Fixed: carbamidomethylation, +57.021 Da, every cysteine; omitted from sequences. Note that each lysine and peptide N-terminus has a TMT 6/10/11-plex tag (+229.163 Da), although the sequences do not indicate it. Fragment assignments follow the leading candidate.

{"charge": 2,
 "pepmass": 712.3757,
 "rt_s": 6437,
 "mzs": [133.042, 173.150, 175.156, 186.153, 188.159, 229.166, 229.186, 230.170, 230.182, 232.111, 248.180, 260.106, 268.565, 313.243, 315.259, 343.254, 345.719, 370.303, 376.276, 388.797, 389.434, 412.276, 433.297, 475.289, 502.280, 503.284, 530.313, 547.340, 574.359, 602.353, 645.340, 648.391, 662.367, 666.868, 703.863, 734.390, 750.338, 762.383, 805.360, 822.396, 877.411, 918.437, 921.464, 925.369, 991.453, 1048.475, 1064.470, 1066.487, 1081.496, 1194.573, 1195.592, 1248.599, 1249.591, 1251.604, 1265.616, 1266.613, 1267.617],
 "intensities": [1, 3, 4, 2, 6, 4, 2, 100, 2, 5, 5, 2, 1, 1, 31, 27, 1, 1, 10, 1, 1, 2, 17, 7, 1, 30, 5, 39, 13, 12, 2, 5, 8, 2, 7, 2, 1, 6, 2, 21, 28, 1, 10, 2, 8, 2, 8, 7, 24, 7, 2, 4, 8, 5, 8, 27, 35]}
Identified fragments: 376.28 [y1 +K], 433.30 [y2 +G], 547.34 [y3 +N], 662.37 [y4 +D], 822.40 [y5 +C], 921.46 [y6 +V], 1081.50 [y7 +C], 343.25 [b1 +I], 503.28 [b2 +C], 602.35 [b3 +V], 762.38 [b4 +C], 877.41 [b5 +D], 991.45 [b6 +N], 1048.48 [b7 +G], 530.31 [y3-NH3], 645.34 [y4-NH3], 1064.47 [y7-NH3], 315.26 [a1], 475.29 [a2], 574.36 [a3], 734.39 [a4], 703.86 [precursor-NH3++], 232.11 [internal-CV-CO], 260.11 [internal-CV], 133.04 [imm C(cam)], 230.17 [cleaved tag]
Rank 1: ICVCDNGK
Chance of being right: 0.99
PTMs: only the fixed ones; Molecular formula: C53[13C]8H104N14[15N]2O18S2; Mass error: +0.2 ppm; Order not shown by the fragments: none

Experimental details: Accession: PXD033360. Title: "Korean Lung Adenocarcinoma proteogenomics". The specimen is from Homo sapiens. Recorded for this sample: material: lung tissue; clinical group: never-smoker lung adenocarcinoma without EGFR or ALK alteration; extract: tryptic peptides, high-pH reversed-phase fraction, global proteome; fraction: 2. The digesting enzyme was trypsin. Mass spectrometer: Q Exactive. Fragmentation method: HCD.